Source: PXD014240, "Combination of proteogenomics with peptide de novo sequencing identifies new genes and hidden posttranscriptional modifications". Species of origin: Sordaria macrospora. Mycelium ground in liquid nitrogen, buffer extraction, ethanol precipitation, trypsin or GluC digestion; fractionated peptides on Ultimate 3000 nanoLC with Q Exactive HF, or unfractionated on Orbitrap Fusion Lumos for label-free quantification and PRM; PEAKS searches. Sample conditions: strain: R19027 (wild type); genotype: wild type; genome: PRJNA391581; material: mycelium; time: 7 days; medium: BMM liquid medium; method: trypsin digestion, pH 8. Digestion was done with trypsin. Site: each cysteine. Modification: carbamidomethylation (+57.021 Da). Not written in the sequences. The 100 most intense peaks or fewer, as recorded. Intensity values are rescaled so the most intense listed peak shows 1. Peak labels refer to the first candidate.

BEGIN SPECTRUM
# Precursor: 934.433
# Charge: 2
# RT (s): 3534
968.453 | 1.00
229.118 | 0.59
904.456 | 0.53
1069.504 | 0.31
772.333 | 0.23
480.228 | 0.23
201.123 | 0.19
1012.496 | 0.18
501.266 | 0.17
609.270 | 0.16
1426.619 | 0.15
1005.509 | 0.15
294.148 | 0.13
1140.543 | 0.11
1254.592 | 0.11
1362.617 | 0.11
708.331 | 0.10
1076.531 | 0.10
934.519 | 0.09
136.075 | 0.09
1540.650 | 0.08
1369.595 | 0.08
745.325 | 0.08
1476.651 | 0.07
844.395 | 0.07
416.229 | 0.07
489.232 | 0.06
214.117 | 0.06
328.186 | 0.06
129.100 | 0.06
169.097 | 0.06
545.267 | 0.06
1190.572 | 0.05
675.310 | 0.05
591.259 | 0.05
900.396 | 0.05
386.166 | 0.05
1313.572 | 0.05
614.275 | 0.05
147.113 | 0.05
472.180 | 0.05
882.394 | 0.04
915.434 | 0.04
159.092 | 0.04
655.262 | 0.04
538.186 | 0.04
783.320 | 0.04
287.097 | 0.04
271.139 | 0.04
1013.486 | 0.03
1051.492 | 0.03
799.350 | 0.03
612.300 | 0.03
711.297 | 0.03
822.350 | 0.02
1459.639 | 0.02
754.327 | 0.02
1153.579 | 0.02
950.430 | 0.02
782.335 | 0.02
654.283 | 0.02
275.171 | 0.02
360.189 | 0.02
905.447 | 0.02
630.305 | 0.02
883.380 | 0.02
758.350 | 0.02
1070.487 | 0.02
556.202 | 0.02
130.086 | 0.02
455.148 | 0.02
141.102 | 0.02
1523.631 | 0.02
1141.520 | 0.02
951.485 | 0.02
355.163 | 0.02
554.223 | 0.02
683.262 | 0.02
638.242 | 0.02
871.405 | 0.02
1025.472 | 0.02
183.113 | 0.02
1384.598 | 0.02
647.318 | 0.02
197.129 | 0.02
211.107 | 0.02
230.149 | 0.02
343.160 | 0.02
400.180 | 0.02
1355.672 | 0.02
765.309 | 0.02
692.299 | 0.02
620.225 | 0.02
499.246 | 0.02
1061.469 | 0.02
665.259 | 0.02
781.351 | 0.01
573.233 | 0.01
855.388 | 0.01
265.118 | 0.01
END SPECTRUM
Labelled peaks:
147.11 y1 +K
294.15 y2 +M[+15.9949]
480.23 y3 +W
609.27 y4 +E
772.33 y5 +Y
871.41 y6 +V
968.45 y7 +P
1069.50 y8 +T
1140.54 y9 +A
1254.59 y10 +N
1369.60 y11 +D
1426.62 y12 +G
1540.65 y13 +N
229.12 b2 +VE
328.19 b3 +V
499.25 b5 +NG
614.28 b6 +D
799.35 b8 +NA
900.40 b9 +T
130.09 y1-NH3
230.15 y2-CH4SO
416.23 y3-CH4SO
545.27 y4-CH4SO
591.26 y4-H2O
708.33 y5-CH4SO
754.33 y5-H2O
904.46 y7-CH4SO
950.43 y7-H2O
1005.51 y8-CH4SO
1051.49 y8-H2O
1523.63 y13-NH3
211.11 b2-H2O
711.30 b7-NH3
781.35 b8-H2O
782.34 b8-NH3
882.39 b9-H2O
883.38 b9-NH3
201.12 a2
197.13 int. PV
214.12 int. VN
271.14 int. VNG
287.10 int. NGD
343.16 int. EVN
360.19 int. PVY
386.17 int. VNGD
400.18 int. EVNG
489.23 int. PVYE
675.31 int. PVYEW
822.35 int. PVYEWM[+15.9949]
136.08 imm Y
159.09 imm W
Peptide matches:
1) VEVNGDNATPVYEWM[+15.9949]K (prob. 99%)
Mods: oxidation on M15 | Explained intensity: 74% | Bonds covered: 14 of 15 | Residues the ladder does not order: V1-E2
Further peaks fit a co-eluting peptide: AKFDGLGYVTTYTAGDEPAVDEPEQK (3+), giving y2 275.17, y4 501.27, y5 630.31, y8 915.43, b9 951.49, y9 1012.50